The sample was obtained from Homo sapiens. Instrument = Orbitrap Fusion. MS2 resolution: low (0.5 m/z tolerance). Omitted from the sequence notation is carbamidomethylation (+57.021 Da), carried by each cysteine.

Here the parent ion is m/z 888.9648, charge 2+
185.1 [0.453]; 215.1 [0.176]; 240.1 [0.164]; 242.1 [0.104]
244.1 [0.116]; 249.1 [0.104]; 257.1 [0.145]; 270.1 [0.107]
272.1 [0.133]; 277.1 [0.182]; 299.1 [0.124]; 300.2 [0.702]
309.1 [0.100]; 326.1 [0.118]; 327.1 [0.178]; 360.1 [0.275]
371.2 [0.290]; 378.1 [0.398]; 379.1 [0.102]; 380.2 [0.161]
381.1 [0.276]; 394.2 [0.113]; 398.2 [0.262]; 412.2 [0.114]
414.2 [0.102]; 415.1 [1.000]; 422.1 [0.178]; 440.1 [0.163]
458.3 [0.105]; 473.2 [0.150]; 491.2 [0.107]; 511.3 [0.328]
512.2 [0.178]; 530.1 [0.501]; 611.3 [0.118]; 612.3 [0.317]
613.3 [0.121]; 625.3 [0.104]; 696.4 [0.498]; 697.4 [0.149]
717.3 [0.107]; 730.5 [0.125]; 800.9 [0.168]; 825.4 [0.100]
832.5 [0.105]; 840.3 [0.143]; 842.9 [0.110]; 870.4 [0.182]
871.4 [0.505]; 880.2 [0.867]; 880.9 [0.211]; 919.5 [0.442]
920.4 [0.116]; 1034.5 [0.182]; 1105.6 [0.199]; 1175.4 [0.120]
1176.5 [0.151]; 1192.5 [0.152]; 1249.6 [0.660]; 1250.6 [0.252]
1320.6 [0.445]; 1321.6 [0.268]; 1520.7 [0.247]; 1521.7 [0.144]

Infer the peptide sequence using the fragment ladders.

Precursor record: m/z 888.9648 | charge 2+ | neutral mass 1775.915 Da.

Start at 19.018 (water plus a proton) and follow the y series from the C-terminus:
y? 185.1: +166.1 = a gap that this step does not resolve
y? 272.1: +87.0 = S
y? 371.2: +99.1 = V
y? 696.4: +325.2 = a gap that this step does not resolve
y? 832.5: +136.1 = a gap that this step does not resolve
y? 919.5: +87.0 = S
y? 1034.5: +115.0 = D
y? 1105.6: +71.1 = A
y? 1192.5: +86.9 = S
y? 1249.6: +57.1 = G
y? 1320.6: +71.0 = A
y? 1520.7: +200.1 = a mass that would fit A + E, or L/I + S, or T + V
The gap from the last y ion to the whole peptide (MH+) is 256.2, which corresponds to possibly K/Q + K/Q

These singly charged ions give only part of the sequence: <gap 256.2><gap 200.1>AGSADS<gap 136.1><gap 325.2>VS<gap 166.1>.

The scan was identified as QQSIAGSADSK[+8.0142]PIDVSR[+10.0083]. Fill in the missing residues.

- QQ: calculated 256.117, observed 256.2
- SI: calculated 200.116, observed 200.1
- K[+8.0142]: calculated 136.109, observed 136.1
- PID: calculated 325.164, observed 325.2
- R[+10.0083]: calculated 166.109, observed 166.1
Total: 1775.913 Da calculated, 1775.915 Da from the precursor.

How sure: very strong
Fragment ions: 185.1 y1, 240.1 b2-NH3, 257.1 b2, 272.1 y2, 326.1 b3-H2O, 327.1 b3-NH3, 371.2 y3, 440.1 b4-NH3, 511.3 b5-NH3, 625.3 y12++, 696.4 y6, 697.4 y6 isotope, 717.3 y14++, 832.5 y7, 840.3 b9-H2O, 880.2 precursor-H2O++, 919.5 y8, 920.4 y8 isotope, 1034.5 y9, 1105.6 y10, 1192.5 y11, 1249.6 y12, 1250.6 y12 isotope, 1320.6 y13, 1321.6 y13 isotope, 1520.7 y15, 1521.7 y15 isotope